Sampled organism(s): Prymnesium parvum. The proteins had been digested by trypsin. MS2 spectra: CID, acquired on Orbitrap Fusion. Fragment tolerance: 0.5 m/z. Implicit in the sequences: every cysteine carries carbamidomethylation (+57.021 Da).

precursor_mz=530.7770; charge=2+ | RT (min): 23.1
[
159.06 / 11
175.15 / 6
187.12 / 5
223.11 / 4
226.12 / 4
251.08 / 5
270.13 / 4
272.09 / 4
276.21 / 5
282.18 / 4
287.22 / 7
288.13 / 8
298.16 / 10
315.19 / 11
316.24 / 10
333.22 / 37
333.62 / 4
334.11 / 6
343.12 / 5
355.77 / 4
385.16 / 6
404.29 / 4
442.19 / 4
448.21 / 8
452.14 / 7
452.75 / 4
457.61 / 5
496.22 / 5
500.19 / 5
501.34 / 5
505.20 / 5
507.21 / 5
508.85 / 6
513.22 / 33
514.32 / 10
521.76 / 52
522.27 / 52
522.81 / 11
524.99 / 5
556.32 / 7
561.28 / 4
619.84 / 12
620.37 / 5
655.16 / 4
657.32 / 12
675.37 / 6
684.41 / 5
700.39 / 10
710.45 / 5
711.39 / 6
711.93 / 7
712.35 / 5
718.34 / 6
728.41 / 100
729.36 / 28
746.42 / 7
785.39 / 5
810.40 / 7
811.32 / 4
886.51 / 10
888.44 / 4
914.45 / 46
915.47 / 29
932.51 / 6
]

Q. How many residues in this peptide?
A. 9 residues in total.

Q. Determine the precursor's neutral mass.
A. Computed: 1059.539 Da. Method: (m/z − 1.00728) × 2.

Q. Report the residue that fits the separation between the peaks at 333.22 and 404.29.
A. With a residue mass of 71.04, alanine (A) matches the gap of 71.07.

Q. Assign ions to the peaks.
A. 333.22 -> y2 +WK, 404.29 -> y3 +A, 718.34 -> y6 +VNT, 452.75 -> y8 2+ +GE, 343.12 -> b3 +RGE, 442.19 -> b4 +V, 556.32 -> b5 +N, 657.32 -> b6 +T, 728.41 -> b7 +A, 914.45 -> b8 +W, 710.45 -> b7-H2O, 711.39 -> b7-NH3, 315.19 -> a3 or y2-H2O, 700.39 -> y6-H2O or a7, 886.51 -> y8-H2O or a8, 522.27 -> p-H2O 2+, 159.06 -> imm W, 729.36 -> b7 isotope, 915.47 -> b8 isotope

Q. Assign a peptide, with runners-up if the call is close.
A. RGEVNTAWK
Conf.: 0.99
Competing matches: n/a

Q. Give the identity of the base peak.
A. The signal at m/z 728.41 is annotated b7: the first 7 residues (RGEVNTA), charge 1+.